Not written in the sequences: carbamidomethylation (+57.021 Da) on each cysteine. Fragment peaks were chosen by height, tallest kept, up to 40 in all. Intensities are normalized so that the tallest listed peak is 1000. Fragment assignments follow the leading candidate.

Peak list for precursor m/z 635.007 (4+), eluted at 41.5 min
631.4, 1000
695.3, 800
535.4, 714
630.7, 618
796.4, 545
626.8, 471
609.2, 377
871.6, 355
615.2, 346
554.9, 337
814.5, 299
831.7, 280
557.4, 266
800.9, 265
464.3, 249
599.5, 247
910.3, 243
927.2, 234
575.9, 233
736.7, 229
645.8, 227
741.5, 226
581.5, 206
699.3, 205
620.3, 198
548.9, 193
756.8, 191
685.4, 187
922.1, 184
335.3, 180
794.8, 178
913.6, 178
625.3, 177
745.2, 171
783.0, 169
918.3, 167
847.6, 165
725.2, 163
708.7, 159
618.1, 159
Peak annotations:
* 335.3 = y2 +CR
* 464.3 = y3 +E
* 535.4 = y4 +A
* 695.3 = y5 +C
* 796.4 = y6 +T
* 910.3 = y7 +N
* 927.2 = y14^2
* 557.4 = b4
* 685.4 = b5 +K
* 625.3 = b9^2
* 814.5 = b12^2 +FCA
* 871.6 = b13^2 +N
* 922.1 = b14^2 +T
* 615.2 = b14^3
* 630.7 = precursor-H2O^4
Suggested sequence: HCCVKCFEKFCANTCAECR
ID confidence: 99%
Chemical formula: C101H157N33O32S6
Monoisotopic mass: 2535.9997 Da
Intensity explained: 46%
Source protein: Four and a half LIM domains protein 1 (FHL1, A0A6J0V5X6)

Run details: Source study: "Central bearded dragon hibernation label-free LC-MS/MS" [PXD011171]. Material from Pogona vitticeps was analysed. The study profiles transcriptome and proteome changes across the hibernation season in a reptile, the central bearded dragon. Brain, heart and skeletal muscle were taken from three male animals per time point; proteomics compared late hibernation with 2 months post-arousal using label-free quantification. Proteins were cut into peptides with trypsin. MS used: Orbitrap Fusion Lumos. Fragment masses are of low resolution, good to about 0.5 m/z.